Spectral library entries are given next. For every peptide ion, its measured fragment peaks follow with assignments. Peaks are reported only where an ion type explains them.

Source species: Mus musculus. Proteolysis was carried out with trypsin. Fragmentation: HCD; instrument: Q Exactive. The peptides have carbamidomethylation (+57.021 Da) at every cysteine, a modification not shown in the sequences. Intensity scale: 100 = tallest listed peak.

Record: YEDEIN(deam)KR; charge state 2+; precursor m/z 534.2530
84.045 | 4 = Imm-E-18
84.081 | 7 = Imm-K-17
86.097 | 8 = Imm-L/I
102.055 | 6 = Imm-E
136.075 | 100 = Imm-Y
175.118 | 24 = y1
245.076 | 4 = int(ED)
265.117 | 33 = a2
293.112 | 8 = b2
303.213 | 47 = y2
408.139 | 4 = b3
418.238 | 7 = y3
443.716 | 7 = y7-18(2+)
531.323 | 7 = y4
660.366 | 12 = y5
775.392 | 23 = y6
904.430 | 7 = y7
How sure: near certain

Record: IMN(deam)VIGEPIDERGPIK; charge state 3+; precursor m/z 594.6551
129.102 | 25 = y1-18
130.086 | 18 = y1-17
143.117 | 7 = int(IG-28)
147.112 | 21 = y1
159.076 | 7 = int(GE-28)
171.112 | 14 = int(IG)
183.149 | 20 = int(PI-28)
185.164 | 13 = int(VI-28)
187.071 | 10 = int(GE)
187.107 | 33 = int(N(deam)V-28)
201.123 | 5 = int(ID-28)
211.144 | 6 = int(PI)
213.159 | 8 = int(VI)
215.102 | 29 = int(N(deam)V)
217.136 | 88 = a2
229.117 | 4 = int(ID)
245.131 | 17 = b2
247.074 | 27 = int(MN(deam))
284.123 | 5 = int(GEP)
300.155 | 12 = int(IGE)
326.170 | 7 = int(PID)
328.187 | 10 = int(N(deam)VI)
346.142 | 25 = int(MN(deam)V)
360.158 | 40 = b3
385.207 | 10 = int(N(deam)VIG)
414.270 | 5 = y4
431.231 | 10 = a4
459.226 | 8 = b4
512.792 | 54 = y9(2+)
568.309 | 6 = y10-18(2+)
570.370 | 9 = y5
605.825 | 21 = y11(2+)
662.366 | 20 = y12(2+)
699.413 | 40 = y6
711.902 | 4 = y13(2+)
769.412 | 12 = y14(2+)
814.441 | 26 = y7
834.932 | 5 = y15(2+)
927.524 | 9 = y8
1006.565 | 5 = y9-18
1007.555 | 5 = y9-17
1024.577 | 100 = y9
1153.624 | 6 = y10
1192.630 | 5 = y11-18
1210.641 | 47 = y11
1323.725 | 9 = y12
How sure: near certain